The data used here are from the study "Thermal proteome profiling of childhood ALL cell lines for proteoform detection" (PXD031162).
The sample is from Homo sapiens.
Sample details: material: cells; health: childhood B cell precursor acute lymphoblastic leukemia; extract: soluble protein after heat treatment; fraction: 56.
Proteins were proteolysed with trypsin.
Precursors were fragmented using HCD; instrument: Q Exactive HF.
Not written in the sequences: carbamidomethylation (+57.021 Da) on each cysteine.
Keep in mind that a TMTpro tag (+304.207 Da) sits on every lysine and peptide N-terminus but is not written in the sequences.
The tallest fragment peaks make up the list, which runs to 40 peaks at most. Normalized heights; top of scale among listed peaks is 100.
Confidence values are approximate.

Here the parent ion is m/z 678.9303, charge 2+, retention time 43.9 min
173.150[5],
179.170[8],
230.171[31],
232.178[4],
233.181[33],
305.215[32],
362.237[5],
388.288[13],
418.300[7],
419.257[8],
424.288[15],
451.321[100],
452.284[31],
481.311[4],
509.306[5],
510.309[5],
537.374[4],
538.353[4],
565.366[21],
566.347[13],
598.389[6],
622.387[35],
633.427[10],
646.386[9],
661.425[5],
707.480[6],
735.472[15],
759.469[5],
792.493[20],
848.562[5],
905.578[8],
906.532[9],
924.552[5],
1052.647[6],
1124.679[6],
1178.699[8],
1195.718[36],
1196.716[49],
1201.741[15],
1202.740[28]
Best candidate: GFLGLNK (prob. 55%); anything else (prob. 45%)
Peak labels:
- 451.321: y(1)
- 622.387: b(3)
- 305.215: intact tag
- 565.366: y(2)
- 792.493: b(5)
- 735.472: y(4)
- 906.532: b(6)
- 848.562: y(5)
- 661.425: y(3)-NH3
- 509.306: b(2)
- 362.237: b(1)
- 481.311: a(2)